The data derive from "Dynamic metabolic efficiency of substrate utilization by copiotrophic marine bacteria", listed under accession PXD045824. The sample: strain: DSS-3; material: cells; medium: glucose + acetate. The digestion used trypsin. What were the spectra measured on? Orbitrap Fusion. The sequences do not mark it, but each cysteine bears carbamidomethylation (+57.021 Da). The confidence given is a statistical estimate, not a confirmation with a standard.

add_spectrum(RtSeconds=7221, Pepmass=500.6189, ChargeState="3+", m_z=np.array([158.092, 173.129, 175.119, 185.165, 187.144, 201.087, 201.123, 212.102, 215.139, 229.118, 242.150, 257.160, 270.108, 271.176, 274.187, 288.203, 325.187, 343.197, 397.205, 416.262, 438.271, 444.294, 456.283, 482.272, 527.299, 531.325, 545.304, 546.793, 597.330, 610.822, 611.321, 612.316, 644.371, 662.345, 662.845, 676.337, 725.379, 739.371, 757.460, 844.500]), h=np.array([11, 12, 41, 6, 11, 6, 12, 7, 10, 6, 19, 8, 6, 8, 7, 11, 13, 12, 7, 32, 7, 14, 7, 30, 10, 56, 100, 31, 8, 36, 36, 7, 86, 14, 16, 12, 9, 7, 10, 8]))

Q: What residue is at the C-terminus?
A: Arginine, i.e. R.

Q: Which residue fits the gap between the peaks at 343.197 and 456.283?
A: The separation is 113.086, consistent with leucine or isoleucine (L/I) at residue mass 113.084.

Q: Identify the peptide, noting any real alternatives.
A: LQTLAESLVEQLR (0.99)

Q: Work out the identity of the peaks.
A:
175.119  y1
288.203  y2
416.262  y3
545.304  y4
644.371  y5
757.460  y6
242.150  b2
343.197  b3
456.283  b4
158.092  y1-17
271.176  y2-17
527.299  y4-18
325.187  b3-18
438.271  b4-18
725.379  b7-18
173.129  int. SL-28
187.144  int. TL-28
201.087  int. AE
201.123  int. SL
215.139  int. TL
229.118  int. VE

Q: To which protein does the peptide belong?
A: Parvulin-like PPIase (SPO2456, Q5LQN2, Ruegeria pomeroyi), residues 392 to 404.

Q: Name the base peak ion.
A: m/z 545.304, ion y4, the last 4 residues (EQLR), charge 1+.

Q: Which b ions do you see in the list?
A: b2, b3 and b4.